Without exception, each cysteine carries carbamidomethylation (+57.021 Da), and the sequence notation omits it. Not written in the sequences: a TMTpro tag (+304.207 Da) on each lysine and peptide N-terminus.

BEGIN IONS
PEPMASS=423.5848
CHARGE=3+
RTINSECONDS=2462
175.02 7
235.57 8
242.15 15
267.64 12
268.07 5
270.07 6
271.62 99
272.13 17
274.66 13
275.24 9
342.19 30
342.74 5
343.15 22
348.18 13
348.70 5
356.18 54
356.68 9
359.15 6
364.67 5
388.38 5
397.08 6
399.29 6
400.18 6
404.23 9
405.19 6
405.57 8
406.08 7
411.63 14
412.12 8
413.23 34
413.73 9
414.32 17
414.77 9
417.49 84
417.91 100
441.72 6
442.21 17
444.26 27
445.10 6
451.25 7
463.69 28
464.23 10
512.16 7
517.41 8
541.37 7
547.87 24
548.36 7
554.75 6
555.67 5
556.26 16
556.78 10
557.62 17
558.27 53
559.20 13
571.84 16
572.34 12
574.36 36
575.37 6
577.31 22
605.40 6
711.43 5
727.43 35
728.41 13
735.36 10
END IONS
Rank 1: VLGHNTPAR, probability 99%
Modified residues: only the fixed ones; Calculated mass: 1267.7322 Da; Explained intensity: 40%; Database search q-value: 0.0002; Measured neutral mass: 1267.733 Da; Order taken from the database: P7-A8
Assigned peaks:
y1	175.02
y4	444.26
y5	558.27
y6(2+)	348.18
b1	404.23
b2	517.41
b3	574.36
b4	711.43
b4(2+)	356.18
b5(2+)	413.23
b6(2+)	463.69
b8(2+)	547.87
b3-18	556.26
p-18(3+)	417.91
y4 13C	445.10
y5 13C	559.20
b3 13C	575.37

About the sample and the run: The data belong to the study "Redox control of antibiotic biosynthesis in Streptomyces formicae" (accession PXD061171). The sample was prepared from Streptomyces formicae. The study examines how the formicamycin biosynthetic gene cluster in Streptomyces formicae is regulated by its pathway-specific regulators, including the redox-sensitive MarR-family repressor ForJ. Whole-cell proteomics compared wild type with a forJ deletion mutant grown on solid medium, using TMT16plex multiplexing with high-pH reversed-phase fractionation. Conditions of this sample: material: whole-cell biomass; medium: SFM agar; time: 5 days growth. The peptides come from proteins digested with trypsin. The spectra come from Orbitrap Eclipse, and fragmentation was by CID. Expect fragment mass errors of up to 0.5 m/z.